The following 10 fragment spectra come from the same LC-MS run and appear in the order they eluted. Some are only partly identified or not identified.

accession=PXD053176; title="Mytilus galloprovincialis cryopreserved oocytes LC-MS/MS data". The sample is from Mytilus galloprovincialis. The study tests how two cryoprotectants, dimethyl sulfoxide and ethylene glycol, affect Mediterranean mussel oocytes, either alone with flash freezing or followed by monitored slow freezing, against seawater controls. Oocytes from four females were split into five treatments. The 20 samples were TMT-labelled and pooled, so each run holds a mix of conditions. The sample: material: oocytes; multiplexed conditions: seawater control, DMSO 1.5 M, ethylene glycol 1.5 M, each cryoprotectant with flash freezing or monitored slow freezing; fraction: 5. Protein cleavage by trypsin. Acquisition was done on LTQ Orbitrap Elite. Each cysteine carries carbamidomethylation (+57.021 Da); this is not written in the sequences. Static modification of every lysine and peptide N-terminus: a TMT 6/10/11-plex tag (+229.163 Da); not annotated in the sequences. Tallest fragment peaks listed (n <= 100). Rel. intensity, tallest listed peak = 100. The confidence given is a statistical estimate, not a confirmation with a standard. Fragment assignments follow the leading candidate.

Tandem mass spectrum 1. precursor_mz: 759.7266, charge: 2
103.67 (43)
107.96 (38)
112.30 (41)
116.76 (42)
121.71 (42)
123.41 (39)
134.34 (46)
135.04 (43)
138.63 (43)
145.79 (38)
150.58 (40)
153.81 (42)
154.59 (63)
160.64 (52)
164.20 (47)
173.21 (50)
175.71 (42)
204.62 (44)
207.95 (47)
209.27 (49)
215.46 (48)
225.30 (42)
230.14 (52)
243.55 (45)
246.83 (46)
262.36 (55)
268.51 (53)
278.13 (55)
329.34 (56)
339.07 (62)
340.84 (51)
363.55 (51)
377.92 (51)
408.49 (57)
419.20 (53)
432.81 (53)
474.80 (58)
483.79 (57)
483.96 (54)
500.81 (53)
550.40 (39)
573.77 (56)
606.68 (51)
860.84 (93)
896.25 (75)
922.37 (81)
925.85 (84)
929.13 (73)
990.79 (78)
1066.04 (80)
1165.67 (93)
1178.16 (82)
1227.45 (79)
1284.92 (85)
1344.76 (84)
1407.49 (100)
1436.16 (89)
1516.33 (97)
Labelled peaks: nothing assigned
Top candidate: no peptide assigned

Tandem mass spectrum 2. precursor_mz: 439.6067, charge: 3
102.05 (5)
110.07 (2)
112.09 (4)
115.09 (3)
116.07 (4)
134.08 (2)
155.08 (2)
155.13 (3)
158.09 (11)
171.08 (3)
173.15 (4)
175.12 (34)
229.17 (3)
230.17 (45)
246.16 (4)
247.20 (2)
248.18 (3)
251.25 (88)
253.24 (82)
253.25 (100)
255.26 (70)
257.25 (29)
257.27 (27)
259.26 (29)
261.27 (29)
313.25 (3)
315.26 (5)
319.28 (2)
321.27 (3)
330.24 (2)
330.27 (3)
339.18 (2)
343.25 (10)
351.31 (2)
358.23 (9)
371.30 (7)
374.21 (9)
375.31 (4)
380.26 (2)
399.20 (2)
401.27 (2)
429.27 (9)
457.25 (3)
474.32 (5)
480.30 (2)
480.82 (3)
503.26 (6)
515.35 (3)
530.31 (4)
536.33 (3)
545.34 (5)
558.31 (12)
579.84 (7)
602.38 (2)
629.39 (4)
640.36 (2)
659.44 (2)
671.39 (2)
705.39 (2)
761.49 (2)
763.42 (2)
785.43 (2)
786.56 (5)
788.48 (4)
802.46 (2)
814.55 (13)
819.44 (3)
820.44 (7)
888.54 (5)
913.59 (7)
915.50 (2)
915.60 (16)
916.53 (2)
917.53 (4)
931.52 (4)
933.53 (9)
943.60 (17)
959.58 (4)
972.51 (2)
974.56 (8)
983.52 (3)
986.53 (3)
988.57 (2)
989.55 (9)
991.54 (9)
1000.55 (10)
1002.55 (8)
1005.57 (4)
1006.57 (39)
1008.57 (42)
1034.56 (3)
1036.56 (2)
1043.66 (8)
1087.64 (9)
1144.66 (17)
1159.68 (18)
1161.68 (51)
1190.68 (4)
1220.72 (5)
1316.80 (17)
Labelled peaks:
y1 +R 175.12
y4(2+) +LNK 380.26
y5 +E 888.54
y6 +A 959.58
y6(2+) 480.30
b1 +Q 358.23
b2 +A 429.27
b3 +E 558.31
b4 +L 671.39
b5 +N 785.43
y1-NH3 158.09
y2-NH3 515.35
y3-NH3 629.39
a1 330.24
a2 401.27
a3 530.31
p 1316.80
E immonium 102.05
R-NH3 immonium 112.09
whole tag 230.17
Top candidate: QAELNKR, very likely
Chemical formula: C51[13C]8H103N15[15N]2O16
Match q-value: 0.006
Protein match: Amyloid beta A4 protein (MGAL_10B044903, A0A8B6FT12)
Protein's organism: Mytilus galloprovincialis

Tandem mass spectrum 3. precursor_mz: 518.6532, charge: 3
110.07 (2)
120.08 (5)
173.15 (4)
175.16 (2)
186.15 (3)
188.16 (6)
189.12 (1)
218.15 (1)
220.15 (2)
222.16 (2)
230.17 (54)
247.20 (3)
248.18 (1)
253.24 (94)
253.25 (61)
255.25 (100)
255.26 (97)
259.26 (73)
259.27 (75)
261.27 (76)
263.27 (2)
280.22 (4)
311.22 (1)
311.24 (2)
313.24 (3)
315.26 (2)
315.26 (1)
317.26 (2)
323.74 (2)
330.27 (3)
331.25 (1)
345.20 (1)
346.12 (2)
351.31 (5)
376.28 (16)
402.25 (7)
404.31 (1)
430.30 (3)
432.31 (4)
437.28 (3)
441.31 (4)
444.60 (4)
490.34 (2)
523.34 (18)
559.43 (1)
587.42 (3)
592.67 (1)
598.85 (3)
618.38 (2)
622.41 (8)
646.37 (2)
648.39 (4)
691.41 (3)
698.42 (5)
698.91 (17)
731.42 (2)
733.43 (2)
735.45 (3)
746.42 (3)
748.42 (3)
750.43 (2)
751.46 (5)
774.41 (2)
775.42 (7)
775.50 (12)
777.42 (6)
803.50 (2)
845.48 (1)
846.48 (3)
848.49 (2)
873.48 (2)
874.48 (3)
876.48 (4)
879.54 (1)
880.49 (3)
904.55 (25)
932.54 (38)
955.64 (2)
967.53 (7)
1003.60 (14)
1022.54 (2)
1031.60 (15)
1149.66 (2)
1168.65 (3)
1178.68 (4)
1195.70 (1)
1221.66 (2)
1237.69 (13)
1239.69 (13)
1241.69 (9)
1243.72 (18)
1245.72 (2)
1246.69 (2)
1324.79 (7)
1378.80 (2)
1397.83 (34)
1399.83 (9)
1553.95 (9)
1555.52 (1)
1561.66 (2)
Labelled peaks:
y1 +K 376.28
y2 +F 523.34
y3 +V 622.41
y4 +E 751.46
y6 +SE 967.53
b1 +K 587.42
b3 +SE 803.50
b3(2+) 402.25
b4 +E 932.54
b5 +V 1031.60
b6 +F 1178.68
a1 559.43
a3 775.50
a4 904.55
p 1553.95
F immonium 120.08
whole tag 230.17
Top candidate: KSEEVFK, very likely
Chemical formula: C63[13C]12H123N12[15N]3O19
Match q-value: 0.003

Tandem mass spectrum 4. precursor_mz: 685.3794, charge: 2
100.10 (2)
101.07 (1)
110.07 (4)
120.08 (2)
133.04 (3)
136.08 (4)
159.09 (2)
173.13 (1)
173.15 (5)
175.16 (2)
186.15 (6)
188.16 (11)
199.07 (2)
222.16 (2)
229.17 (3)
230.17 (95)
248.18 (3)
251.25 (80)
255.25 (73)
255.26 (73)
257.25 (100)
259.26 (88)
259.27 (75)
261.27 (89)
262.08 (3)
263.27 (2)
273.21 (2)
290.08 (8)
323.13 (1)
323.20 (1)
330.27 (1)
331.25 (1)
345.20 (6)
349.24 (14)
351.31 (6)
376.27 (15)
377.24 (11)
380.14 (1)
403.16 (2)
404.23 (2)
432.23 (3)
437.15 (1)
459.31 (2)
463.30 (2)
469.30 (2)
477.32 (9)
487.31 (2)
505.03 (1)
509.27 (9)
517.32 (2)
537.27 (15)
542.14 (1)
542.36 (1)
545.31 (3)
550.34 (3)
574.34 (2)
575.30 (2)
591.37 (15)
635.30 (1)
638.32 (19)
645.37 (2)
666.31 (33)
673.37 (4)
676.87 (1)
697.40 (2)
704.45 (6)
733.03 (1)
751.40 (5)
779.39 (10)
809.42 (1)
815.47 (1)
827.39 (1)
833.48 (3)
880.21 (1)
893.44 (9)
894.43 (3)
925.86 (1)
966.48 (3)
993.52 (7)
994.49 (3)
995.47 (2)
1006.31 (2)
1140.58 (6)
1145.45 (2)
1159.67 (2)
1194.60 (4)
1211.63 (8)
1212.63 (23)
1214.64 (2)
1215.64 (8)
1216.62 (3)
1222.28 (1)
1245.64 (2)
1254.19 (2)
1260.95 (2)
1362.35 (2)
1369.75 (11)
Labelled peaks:
y1 +K 376.27
y2 +T 477.32
y3 +N 591.37
y4 +I 704.45
y5 +E 833.48
y6 +C 993.52
b1 +F 377.24
b2 +C 537.27
b3 +E 666.31
b4 +I 779.39
b5 +N 893.44
b6 +T 994.49
y2-H2O 459.31
y3-NH3 574.34
y5-H2O 815.47
a1 349.24
a2 509.27
a3 638.32
a4 751.40
p 1369.75
F immonium 120.08
C(cam) immonium 133.04
whole tag 230.17
Top candidate: FCEINTK, very likely
Chemical formula: C55[13C]8H102N12[15N]2O17S
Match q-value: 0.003
Protein match: Cadherin EGF LAG seven-pass G-type receptor 1 (MGAL_10B058960, A0A8B6F1B6)
Protein's organism: Mytilus galloprovincialis

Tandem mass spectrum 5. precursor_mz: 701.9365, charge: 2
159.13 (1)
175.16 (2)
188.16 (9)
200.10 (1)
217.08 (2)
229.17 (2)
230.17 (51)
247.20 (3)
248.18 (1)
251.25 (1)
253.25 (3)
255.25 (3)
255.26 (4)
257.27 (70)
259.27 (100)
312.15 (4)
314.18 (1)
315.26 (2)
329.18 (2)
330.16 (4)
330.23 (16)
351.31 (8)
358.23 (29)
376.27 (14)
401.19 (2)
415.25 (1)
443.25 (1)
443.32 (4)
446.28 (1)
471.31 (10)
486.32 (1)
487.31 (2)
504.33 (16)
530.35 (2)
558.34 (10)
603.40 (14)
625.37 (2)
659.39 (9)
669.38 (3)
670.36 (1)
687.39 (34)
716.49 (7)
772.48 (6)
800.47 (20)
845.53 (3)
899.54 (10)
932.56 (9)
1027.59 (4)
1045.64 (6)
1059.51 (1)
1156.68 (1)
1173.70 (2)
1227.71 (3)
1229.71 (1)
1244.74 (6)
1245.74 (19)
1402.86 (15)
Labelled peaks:
y1 +K 376.27
y2 +Q 504.33
y3 +V 603.40
y4 +I 716.49
y5 +E 845.53
y6 +S 932.56
y7 +L 1045.64
b1 +Q 358.23
b2 +L 471.31
b3 +S 558.34
b4 +E 687.39
b5 +I 800.47
b6 +V 899.54
b7 +Q 1027.59
y2-H2O 486.32
y2-NH3 487.31
b4-H2O 669.38
b4-NH3 670.36
a1 330.23
a2 443.32
a3 530.35
a4 659.39
a5 772.48
p 1402.86
LSE-H2O internal 312.15
LSE internal 330.16
LSEI internal 443.25
whole tag 230.17
Top candidate: QLSEIVQK, near certain
Chemical formula: C57[13C]8H113N13[15N]2O18
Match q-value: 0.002
Protein match: Vitellogenin (MGAL_10B083961, A0A8B6F3S5)
Protein's organism: Mytilus galloprovincialis

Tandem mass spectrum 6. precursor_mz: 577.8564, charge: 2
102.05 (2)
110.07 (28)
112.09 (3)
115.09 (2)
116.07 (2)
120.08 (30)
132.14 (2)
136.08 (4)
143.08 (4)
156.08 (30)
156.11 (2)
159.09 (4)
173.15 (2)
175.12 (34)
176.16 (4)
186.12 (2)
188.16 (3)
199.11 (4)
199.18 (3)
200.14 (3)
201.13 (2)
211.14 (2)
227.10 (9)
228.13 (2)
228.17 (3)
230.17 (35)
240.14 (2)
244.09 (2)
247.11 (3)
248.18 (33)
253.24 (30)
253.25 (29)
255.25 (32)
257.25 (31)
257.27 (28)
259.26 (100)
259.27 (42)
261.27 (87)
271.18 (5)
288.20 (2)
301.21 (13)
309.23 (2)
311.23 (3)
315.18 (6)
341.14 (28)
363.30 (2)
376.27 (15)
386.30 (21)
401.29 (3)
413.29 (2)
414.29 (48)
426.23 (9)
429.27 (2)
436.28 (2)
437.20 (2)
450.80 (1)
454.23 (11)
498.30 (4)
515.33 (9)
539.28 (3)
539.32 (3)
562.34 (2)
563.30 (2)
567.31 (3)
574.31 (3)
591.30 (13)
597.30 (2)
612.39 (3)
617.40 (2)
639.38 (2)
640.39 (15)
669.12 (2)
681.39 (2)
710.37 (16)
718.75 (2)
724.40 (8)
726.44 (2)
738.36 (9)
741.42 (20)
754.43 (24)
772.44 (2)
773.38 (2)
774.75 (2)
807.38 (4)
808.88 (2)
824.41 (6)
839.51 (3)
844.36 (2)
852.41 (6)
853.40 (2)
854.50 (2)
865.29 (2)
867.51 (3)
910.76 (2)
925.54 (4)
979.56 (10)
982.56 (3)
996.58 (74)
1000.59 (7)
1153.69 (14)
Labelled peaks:
y1 +R 175.12
y2 +I 288.20
y3 +I 401.29
y7 854.50
b1 +A 301.21
b2 +Q 429.27
b5 +LPD 754.43
b6 +I 867.51
y2-NH3 271.18
y4-H2O 498.30
a5 726.44
a6 839.51
R-NH3 immonium 112.09
whole tag 230.17
Top candidate: AQLPDIIR, toss-up

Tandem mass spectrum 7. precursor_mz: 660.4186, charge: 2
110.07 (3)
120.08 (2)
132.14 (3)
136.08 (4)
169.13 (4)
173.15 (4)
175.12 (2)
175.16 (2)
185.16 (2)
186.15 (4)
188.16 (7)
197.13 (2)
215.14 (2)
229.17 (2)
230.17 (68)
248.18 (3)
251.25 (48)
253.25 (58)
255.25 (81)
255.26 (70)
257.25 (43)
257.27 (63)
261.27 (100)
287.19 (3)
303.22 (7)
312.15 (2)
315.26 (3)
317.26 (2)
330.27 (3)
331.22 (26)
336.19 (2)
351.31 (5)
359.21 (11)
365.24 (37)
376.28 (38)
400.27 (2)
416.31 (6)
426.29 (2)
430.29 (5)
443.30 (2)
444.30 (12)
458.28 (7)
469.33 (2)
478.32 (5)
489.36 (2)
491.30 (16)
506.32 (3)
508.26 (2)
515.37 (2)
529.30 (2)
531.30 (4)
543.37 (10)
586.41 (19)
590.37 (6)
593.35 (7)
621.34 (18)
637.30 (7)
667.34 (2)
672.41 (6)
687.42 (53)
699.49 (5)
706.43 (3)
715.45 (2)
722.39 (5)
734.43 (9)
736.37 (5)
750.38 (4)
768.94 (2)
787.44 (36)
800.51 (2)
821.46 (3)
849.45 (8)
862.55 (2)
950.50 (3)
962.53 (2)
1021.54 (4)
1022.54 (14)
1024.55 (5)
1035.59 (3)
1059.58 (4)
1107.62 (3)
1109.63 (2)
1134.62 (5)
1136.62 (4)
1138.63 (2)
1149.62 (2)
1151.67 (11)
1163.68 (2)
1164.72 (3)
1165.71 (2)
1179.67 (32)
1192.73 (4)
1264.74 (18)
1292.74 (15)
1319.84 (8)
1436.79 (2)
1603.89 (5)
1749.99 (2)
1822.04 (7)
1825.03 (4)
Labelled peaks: nothing assigned
Top candidate: unidentified

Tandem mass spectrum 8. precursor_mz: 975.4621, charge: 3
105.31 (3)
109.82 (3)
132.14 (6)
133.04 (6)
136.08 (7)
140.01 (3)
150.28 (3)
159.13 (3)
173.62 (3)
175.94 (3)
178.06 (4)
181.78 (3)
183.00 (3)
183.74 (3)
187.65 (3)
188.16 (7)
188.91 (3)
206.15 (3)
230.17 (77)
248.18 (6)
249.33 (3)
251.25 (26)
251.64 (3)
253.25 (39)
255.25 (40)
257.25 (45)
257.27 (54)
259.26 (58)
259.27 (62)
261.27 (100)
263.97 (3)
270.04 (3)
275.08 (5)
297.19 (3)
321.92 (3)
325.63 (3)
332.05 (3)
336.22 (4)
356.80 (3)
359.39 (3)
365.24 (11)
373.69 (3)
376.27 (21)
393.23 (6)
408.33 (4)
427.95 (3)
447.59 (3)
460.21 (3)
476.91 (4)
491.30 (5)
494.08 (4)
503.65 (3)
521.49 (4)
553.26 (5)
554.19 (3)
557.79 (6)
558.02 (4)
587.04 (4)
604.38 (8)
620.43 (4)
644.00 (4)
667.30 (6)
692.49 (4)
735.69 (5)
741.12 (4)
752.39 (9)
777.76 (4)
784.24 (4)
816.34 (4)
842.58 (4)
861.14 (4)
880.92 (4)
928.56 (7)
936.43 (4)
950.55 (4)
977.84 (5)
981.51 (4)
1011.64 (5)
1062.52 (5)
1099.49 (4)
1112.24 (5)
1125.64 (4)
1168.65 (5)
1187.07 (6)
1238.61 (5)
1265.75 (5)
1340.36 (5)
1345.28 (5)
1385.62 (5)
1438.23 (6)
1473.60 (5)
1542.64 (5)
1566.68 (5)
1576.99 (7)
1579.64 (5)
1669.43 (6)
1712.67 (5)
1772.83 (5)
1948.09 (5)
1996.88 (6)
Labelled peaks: nothing assigned
Top candidate: unassigned

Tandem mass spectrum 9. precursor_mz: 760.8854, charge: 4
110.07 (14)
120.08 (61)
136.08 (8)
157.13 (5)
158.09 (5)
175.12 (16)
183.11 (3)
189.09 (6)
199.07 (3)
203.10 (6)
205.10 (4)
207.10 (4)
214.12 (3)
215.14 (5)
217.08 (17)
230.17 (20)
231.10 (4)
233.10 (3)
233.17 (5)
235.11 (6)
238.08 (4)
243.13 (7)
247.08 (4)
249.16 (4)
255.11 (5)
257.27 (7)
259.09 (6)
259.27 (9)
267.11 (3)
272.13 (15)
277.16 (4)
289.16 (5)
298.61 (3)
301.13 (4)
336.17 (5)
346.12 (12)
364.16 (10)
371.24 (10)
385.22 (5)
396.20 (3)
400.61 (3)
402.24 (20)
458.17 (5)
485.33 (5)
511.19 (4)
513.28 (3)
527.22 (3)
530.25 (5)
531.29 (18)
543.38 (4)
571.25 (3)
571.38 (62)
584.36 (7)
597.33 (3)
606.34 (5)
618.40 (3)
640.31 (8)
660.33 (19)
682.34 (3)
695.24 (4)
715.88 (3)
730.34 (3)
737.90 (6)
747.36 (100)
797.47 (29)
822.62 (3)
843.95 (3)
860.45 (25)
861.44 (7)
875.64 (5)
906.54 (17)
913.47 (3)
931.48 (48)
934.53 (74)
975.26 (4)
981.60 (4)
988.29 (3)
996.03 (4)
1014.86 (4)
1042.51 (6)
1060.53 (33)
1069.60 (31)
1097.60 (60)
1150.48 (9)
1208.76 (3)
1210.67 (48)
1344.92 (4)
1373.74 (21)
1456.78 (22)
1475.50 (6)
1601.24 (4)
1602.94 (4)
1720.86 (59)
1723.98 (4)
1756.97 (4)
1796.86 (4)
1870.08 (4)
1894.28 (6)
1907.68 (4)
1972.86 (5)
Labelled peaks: nothing assigned
Top candidate: unidentified

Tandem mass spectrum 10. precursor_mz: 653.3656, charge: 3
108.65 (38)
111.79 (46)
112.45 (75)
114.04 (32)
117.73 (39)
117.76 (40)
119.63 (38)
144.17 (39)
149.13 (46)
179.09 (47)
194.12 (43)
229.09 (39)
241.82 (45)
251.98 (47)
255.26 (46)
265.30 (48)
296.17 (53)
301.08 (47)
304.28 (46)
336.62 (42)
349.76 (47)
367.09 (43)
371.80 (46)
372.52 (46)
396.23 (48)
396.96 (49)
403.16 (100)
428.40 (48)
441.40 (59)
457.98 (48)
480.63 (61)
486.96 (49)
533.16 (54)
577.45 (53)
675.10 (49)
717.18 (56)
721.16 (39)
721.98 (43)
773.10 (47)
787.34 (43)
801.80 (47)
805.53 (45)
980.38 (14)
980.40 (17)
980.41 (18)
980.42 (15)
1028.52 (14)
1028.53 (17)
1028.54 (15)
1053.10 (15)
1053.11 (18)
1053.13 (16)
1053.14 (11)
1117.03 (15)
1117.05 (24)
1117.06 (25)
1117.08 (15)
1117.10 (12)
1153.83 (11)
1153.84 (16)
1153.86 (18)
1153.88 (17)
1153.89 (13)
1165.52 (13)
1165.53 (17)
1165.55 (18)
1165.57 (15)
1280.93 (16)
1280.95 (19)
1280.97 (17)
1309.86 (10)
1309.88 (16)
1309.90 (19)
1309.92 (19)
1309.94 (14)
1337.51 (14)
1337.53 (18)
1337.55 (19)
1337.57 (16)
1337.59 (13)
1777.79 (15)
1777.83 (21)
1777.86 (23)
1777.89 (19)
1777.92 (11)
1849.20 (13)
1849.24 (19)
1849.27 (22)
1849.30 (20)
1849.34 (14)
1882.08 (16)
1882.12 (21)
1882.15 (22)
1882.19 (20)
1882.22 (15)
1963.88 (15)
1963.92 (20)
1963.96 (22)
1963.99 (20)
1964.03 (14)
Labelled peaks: nothing assigned
Top candidate: no confident match